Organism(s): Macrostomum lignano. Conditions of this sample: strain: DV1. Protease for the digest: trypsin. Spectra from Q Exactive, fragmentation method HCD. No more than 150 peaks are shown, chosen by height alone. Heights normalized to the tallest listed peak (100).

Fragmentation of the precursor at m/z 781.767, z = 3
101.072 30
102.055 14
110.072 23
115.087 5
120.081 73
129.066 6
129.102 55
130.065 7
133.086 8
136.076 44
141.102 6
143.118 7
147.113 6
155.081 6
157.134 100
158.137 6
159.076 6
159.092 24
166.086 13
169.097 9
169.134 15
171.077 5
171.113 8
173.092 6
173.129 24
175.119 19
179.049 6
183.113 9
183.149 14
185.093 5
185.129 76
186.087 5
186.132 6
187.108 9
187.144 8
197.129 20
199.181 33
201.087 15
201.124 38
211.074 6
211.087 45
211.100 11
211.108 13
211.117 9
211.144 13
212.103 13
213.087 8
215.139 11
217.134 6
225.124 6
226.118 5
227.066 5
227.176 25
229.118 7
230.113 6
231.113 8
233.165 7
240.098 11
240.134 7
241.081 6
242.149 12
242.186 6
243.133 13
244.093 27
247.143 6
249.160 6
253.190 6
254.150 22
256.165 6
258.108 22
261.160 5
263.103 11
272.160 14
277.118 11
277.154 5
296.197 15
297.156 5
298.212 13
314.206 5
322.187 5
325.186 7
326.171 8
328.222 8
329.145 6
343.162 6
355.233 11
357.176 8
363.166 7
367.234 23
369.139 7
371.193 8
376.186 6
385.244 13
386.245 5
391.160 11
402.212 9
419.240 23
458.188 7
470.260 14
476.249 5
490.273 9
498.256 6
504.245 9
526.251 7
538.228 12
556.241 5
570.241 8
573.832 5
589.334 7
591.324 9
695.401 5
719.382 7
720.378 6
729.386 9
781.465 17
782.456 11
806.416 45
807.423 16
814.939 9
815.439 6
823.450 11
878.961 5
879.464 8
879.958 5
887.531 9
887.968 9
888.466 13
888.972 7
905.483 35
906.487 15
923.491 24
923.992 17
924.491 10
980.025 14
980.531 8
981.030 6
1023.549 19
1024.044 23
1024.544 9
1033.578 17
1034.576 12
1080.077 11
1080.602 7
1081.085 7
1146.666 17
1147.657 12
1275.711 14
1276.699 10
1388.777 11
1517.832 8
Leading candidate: ALLSLAEQELELKVSQTAPFR [0.99]
Matched intensity: 46%
Residues whose order the peaks leave open: A1-L2
What each peak is:
101.072,immonium Q
102.055,immonium E
120.081,immonium F
157.134,a2
158.137,a2+i
175.119,y1
185.129,b2
186.132,b2+i
254.150,internal SLA-H2O
272.160,internal SLA
296.197,internal LLS-H2O
298.212,b3
314.206,internal LLS
322.187,y2
329.145,internal AEQ
367.234,b4-H2O
371.193,internal QEL
385.244,b4
386.245,b4+i
402.212,y3-NH3
419.240,y3
458.188,internal AEQE
490.273,y4
573.832,y10(2+)
591.324,y5
719.382,y6
806.416,y7
807.423,y7+i
814.939,y14-NH3(2+)
815.439,y14-NH3(2+)+i
823.450,y14(2+)
878.961,y15-H2O(2+)
879.464,y15-NH3(2+)
879.958,y15-NH3(2+)+i
887.968,y15(2+)
888.466,y8-NH3
905.483,y8
906.487,y8+i
923.491,y16(2+)
923.992,y16(2+)+i
924.491,y16(2+)+2i
980.025,y17(2+)
980.531,y17(2+)+i
981.030,y17(2+)+2i
1023.549,y18(2+)
1024.044,y18(2+)+i
1024.544,y18(2+)+2i
1033.578,y9
1034.576,y9+i
1080.077,y19(2+)
1146.666,y10
1275.711,y11
1388.777,y12
1517.832,y13